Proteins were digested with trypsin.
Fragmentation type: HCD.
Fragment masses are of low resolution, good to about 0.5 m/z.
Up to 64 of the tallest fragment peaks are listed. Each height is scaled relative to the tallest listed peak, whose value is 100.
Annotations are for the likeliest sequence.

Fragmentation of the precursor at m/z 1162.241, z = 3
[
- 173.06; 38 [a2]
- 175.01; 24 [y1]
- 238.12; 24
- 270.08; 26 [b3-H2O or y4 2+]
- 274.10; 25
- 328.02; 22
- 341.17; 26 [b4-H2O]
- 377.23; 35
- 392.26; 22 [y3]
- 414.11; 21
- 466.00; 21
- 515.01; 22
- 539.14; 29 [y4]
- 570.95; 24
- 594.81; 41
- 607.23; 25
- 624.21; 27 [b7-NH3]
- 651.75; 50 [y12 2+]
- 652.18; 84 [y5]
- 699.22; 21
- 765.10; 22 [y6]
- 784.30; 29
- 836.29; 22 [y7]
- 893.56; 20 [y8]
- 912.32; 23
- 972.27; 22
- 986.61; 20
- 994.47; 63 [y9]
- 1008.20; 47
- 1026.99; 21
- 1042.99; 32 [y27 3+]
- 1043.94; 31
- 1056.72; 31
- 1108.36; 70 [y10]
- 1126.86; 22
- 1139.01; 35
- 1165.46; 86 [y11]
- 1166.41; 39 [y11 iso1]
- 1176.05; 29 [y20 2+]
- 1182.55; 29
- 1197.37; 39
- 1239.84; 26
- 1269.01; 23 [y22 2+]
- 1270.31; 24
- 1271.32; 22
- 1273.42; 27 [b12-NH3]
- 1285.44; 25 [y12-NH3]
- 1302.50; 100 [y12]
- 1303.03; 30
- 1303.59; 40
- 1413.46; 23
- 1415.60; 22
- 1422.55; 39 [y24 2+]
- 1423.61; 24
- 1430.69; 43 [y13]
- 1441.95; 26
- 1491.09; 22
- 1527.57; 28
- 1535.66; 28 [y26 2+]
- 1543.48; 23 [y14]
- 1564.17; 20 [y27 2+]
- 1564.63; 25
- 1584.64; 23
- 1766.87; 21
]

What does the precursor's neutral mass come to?
Neutral mass: 3483.701 Da; formula: (m/z − 1.00728) × 3.

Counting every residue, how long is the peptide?
It contains 31 residues.

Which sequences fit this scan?
SLSAGPQFC(+57.02)ADRPFLFFIQHGNTGAILFC(+57.02)GR
Chance of being right: 0.99

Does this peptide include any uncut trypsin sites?
No site was missed.

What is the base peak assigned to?
The ion y12 gives the peak at m/z 1302.50; it corresponds to the last 12 residues (HGNTGAILFCGR), charge 1+.

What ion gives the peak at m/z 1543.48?
m/z 1543.48 is assigned as y14, that is, the last 14 residues (IQHGNTGAILFCGR), charge 1+.